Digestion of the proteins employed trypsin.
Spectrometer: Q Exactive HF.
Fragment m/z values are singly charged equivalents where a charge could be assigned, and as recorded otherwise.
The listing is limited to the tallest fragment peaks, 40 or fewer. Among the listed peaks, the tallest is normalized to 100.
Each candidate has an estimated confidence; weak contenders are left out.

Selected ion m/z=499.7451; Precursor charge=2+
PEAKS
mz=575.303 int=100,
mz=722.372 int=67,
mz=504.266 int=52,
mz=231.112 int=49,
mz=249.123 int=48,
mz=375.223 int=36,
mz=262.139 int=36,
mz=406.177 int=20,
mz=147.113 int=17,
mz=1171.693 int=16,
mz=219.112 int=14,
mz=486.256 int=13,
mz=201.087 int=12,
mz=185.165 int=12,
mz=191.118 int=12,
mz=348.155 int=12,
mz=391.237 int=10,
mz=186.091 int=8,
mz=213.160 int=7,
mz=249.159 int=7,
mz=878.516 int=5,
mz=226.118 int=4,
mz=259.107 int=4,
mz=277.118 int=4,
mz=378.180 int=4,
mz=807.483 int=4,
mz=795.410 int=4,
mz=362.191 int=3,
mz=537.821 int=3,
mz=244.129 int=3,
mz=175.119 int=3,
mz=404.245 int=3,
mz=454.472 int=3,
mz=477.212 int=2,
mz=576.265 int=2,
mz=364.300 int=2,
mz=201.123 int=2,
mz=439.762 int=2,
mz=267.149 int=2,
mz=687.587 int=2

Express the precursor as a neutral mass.
997.476 Da, from (m/z − 1.00728) × 2.

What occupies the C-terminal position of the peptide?
Lysine, written K.

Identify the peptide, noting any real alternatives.
EFFAELDK
Conf.: very high, 99%
Lower-ranked matches: none in contention

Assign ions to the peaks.
y(1) at 147.11 | int FA-28 at 191.12 | int AE at 201.09 | int FA at 219.11 | y(2)-18 at 244.13 | a(2) at 249.12 | b(2)-18 at 259.11 | y(2) at 262.14 | b(2) at 277.12 | int FAE at 348.16 | y(3) at 375.22 | b(3)-18 at 406.18 | b(4)-18 at 477.21 | y(4)-18 at 486.26 | y(4) at 504.27 | y(5) at 575.30 | y(6) at 722.37